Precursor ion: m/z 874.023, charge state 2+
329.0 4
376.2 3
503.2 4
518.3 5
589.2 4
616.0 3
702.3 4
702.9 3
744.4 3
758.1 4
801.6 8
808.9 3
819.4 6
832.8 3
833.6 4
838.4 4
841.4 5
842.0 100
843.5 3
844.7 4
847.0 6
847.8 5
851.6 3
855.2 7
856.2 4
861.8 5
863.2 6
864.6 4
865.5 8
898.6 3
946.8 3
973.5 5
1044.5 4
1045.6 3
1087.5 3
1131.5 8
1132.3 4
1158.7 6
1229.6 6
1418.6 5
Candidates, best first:
1. [+229.1629]-VSSISAGDVIAAAK[+229.1629] (99%)
Modified residues: a TMT 6/10/11-plex tag on the N-terminus and a TMT 6/10/11-plex tag on K14; Chemical formula: C71[13C]8H137N17[15N]2O24; Calculated monoisotopic mass: 1746.0293 Da; Share of listed intensity explained: 25%; Bond coverage: 10 of 13; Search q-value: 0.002; Precursor neutral mass: 1746.031 Da; Order not fixed by the main ion series: G7-D8
Fragment ions:
329.0	b1
376.2	y1
503.2	b3
518.3	y3
589.2	y4
702.3	y5
801.6	y6
898.6	y7-H2O
973.5	y8
1044.5	y9
1131.5	y10
1158.7	b10
1229.6	b11
1418.6	y13

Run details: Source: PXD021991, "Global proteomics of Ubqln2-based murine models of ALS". Organisms in this study: Homo sapiens and Mus musculus. Sample conditions: material: hippocampus; tmt channels: Ubqln2 knockout and wild type littermates mixed; method: TMT10-plex SPS-MS3, Orbitrap Fusion; fraction: 11. Protease used: trypsin. Fragmentation type: CID. MS2 resolution: low (0.5 m/z tolerance).